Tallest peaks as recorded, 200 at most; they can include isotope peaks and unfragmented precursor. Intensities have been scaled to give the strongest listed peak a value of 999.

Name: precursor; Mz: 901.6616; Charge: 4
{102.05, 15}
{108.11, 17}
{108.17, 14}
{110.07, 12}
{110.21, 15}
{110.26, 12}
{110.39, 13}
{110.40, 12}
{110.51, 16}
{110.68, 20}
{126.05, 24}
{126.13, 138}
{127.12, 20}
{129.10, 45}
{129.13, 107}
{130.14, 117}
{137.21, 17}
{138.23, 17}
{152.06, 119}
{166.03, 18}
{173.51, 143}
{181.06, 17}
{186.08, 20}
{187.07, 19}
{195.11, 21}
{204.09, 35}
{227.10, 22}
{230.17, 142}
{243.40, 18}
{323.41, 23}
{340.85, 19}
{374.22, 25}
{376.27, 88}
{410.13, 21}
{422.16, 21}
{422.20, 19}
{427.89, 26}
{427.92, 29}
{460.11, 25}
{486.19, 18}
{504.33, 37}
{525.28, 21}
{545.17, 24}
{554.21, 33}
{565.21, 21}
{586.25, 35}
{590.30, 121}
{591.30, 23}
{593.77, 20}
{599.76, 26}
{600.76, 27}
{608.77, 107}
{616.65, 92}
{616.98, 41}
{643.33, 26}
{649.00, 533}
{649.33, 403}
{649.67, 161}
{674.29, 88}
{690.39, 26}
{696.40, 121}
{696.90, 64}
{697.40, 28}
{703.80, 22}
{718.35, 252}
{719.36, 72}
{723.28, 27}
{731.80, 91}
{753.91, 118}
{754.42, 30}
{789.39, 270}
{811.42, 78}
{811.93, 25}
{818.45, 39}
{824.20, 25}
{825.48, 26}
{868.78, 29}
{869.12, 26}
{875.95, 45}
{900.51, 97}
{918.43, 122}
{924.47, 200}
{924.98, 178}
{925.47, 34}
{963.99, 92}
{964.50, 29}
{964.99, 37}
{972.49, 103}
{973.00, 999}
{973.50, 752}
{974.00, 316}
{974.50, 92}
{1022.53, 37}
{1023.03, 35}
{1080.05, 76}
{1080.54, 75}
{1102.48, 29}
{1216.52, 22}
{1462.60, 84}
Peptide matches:
1. (tmt)-GSSEQAES(ph)DNMDVPPEDDSK(tmt)EGAGEQK(tmt) (high)
Elemental formula: C135[13C]12H235N35[15N]3O62PS | Calculated mass: 3602.6176 Da | Backbone bonds with an ion: 17 of 26 | Organism: Homo sapiens
Peak assignments: 973.00 y14^2; 973.50 y14^2 13C; 649.00 y14^3; 649.33 y14^3 13C; 974.00 y14^2 13C2; 789.39 b6; 718.35 b5; 924.47 y13^2; 924.98 y13^2 13C; 649.67 y14^3 13C2; 230.17 tag ion; 126.13 reporter ion; 918.43 b7; 590.30 b4; 696.40 y9^2; 753.91 y10^2; 130.14 reporter ion; 129.13 reporter ion; 963.99 y14-H2O^2; 616.65 y13^3; 974.50 y14^2 13C3; 376.27 y1; 1462.60 b12-H3PO4; 811.42 y11^2; 1080.05 y16^2; 1080.54 y16^2 13C; 719.36 b5 13C; 696.90 y9^2 13C; 875.95 y12^2; 616.98 y13^3 13C; 818.45 y6; 1022.53 y15^2; 504.33 y2; 1023.03 y15^2 13C; 925.47 y13^2 13C2; 554.21 int PPEDD; 754.42 y10^2 13C; 964.50 y14-H2O^2 13C; 1102.48 b9-H3PO4; 697.40 y9^2 13C2; 690.39 y4; 811.93 y11^2 13C; 374.22 b2; 591.30 b4 13C; 1216.52 b10-H3PO4; 227.10 int PE; 195.11 int PP; 127.12 reporter ion; 187.07 int EG; 102.05 immonium E

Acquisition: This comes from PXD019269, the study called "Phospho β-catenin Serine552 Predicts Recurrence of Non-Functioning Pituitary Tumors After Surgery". Biological source: Homo sapiens. Sample conditions: material: pituitary tumour tissue; clinical group: non-functioning pituitary tumour; extract: TiO2 phosphopeptide enrichment; tmt channels: non-invasive/non-recurrent (126), invasive (127, 129), recurrent (130); fraction: bRPLC fraction 3. Protease used: trypsin. MS/MS on LTQ Orbitrap, fragmentation by HCD.